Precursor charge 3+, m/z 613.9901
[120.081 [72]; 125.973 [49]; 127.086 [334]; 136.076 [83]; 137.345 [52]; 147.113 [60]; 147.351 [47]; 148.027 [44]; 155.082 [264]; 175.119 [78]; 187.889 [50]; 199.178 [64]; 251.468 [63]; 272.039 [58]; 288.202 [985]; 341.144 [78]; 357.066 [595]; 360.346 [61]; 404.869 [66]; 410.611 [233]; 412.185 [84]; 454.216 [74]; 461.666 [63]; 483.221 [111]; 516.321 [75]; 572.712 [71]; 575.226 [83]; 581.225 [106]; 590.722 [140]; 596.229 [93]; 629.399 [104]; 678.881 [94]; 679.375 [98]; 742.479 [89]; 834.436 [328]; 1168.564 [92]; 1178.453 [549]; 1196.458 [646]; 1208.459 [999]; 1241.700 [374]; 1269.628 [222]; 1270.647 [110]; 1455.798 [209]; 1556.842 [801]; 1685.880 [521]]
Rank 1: GPETVDNRNDILIDIR
ID confidence: confident
Modifications: none | Formula: C77H130N24O28 | Calculated monoisotopic mass: 1838.9486 Da | Error: -0.1 ppm | Explained intensity: 45% | Protein: Protein artichoke-like (LOC113505383, A0A7E5WTE9) | Protein positions: 882-897 | Protein's organism: Trichoplusia ni | Neutral mass: 1838.948 Da | Stretches of unproven order: G1-P2, V5-D6, N7-D10, I13-D14
Interpreted peaks: 175.119 [y1], 288.202 [y2], 516.321 [y4], 629.399 [y5], 742.479 [y6], 1241.700 [y10], 1455.798 [y12], 1556.842 [y13], 1685.880 [y14], 155.082 [b2], 834.436 [y14-H2O++], 483.221 [b9-H2O++], 127.086 [a2]

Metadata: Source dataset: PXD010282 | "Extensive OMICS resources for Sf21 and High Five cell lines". The study covers Spodoptera frugiperda and Trichoplusia ni. Sample conditions: strain: High Five; material: cells; extract: tryptic peptides, high pH reversed-phase prefractionated; method: MaxQuant Andromeda peak list, HCD FTMS. Proteolysis was carried out with trypsin. Peaks come from MaxQuant's processed lists, in which most multiply charged fragments are given as 1+.